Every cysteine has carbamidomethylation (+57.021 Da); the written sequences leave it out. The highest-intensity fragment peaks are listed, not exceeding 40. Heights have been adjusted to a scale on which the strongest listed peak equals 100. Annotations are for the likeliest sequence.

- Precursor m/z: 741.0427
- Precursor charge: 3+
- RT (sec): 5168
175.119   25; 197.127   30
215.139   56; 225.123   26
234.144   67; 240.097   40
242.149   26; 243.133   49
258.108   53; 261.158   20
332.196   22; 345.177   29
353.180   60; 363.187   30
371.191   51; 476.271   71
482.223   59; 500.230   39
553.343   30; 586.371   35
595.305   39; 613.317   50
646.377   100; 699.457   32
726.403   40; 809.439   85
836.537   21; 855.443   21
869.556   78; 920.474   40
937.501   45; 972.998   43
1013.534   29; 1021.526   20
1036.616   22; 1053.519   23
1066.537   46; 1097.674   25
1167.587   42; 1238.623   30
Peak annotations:
- 646.377: y6
- 809.439: y7
- 476.271: y4
- 234.144: y2
- 353.180: b3-H2O
- 482.223: b4-H2O
- 215.139: a2
- 258.108: int. QE
- 371.191: b3
- 613.317: b5
- 243.133: b2
- 1066.537: y9
- 937.501: y8
- 1167.587: y10
- 920.474: y8-NH3
- 240.097: int. QE-H2O
- 726.403: b6
- 595.305: b5-H2O
- 500.230: b4
- 363.187: y3
- 1238.623: y11
- 345.177: y3-H2O
- 242.149: int. LQ
- 225.123: b2-H2O
- 855.443: b7
Likeliest peptide: ELQELLEQATEQYGILESK (firm, 99%)
PTMs: none
Formula: C97H157N23O36
Mass error: -4.4 ppm
Neutral mass: 2220.106 Da
Order not fixed by the main ion series: E1-L2, G14-I15, S18-K19
Likely co-fragmented peptide: IFALAEGILPPIAR, charge 2, m/z 740.95; its peaks: y1 175.119, b2 261.158, b3 332.196, y5 553.343, y8 836.537, y10 1036.616

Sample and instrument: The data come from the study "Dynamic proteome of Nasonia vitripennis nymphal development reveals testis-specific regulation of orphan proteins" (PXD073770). Species: Nasonia vitripennis. The peptides come from proteins digested with trypsin. Note that the instrument was Q Exactive HF.